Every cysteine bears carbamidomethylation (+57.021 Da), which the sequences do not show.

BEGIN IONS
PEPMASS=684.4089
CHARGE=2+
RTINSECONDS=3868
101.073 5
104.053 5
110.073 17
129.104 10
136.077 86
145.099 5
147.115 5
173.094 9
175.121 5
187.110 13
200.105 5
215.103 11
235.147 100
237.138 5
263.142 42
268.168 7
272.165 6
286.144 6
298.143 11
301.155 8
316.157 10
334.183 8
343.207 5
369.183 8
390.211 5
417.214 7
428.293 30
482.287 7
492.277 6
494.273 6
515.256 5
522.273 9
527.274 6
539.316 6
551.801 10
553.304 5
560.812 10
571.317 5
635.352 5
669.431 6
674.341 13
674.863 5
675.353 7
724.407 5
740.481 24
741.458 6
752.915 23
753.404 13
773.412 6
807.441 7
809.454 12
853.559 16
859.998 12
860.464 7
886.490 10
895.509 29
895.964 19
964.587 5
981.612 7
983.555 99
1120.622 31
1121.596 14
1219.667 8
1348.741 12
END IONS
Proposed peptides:
1) DVTAQIALQPALK	confident
PTMs: none
Monoisotopic mass: 1366.7820 Da
Error: +15.5 ppm
Matched intensity: 19%
Bond coverage: 8 of 12
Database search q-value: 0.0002
From protein: Superoxide dismutase [Mn], mitochondrial (SOD2, P04179)
Position in protein: 77-89
Protein's organism: Homo sapiens
Measured neutral mass: 1366.803 Da
Cleavage: one end was not made by the enzyme
Order not shown by the fragments: D1-V2, L8-Q9, P10-L12
Marked peaks: y4 428.293 | y7 740.481 | y8 853.559 | a2 187.110 | b2 215.103 | b3-H2O 298.143 | b3 316.157 | y1-H2O 129.104 | b4-H2O 369.183 | y9 981.612 | y5-NH3 539.316 | y6 669.431 | Imm-Q 101.073 | y9-NH3 964.587 | b5 515.256 | y1 147.115

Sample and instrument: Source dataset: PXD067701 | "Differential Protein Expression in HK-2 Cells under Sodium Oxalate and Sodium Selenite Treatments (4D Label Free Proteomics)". The sample was sourced from Homo sapiens. The peptides result from digestion with trypsin. Precursors were fragmented using HCD; instrument: Q Exactive.